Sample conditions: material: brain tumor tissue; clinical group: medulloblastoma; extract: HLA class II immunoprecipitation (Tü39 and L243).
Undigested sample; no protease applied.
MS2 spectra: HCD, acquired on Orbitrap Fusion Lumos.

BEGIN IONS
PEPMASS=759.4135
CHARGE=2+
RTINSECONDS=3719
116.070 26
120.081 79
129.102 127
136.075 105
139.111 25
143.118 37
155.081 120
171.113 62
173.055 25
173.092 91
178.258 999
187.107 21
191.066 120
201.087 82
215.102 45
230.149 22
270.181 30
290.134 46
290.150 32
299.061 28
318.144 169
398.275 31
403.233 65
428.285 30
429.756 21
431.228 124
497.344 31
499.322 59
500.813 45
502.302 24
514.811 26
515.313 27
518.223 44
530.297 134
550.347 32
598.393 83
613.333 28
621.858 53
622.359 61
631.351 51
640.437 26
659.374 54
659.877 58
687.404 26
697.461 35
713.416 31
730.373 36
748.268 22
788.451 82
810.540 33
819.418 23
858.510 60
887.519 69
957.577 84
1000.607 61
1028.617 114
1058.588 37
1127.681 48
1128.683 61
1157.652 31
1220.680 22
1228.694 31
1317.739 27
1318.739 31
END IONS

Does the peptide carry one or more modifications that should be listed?
No, nothing to report.

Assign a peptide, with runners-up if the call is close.
AEPGYLVTKVVAVDG - 99%

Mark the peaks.
136.075 (immonium Y), 173.055 (y2-H2O), 173.092 (a2), 191.066 (y2), 201.087 (b2), 270.181 (int VVA), 290.134 (y3), 318.144 (int PGY), 398.275 (int KVVA), 428.285 (int VTKV), 431.228 (int PGYL), 518.223 (b5), 530.297 (int PGYLV), 659.374 (y13++), 659.877 (y13++ iso1), 687.404 (y7), 730.373 (b7), 788.451 (y8), 887.519 (y9), 1000.607 (y10), 1058.588 (b10), 1157.652 (b11), 1220.680 (y12), 1228.694 (b12), 1317.739 (y13), 1318.739 (y13 iso1)

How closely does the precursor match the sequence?
The calculated m/z is 759.4141, so the error is -0.8 ppm.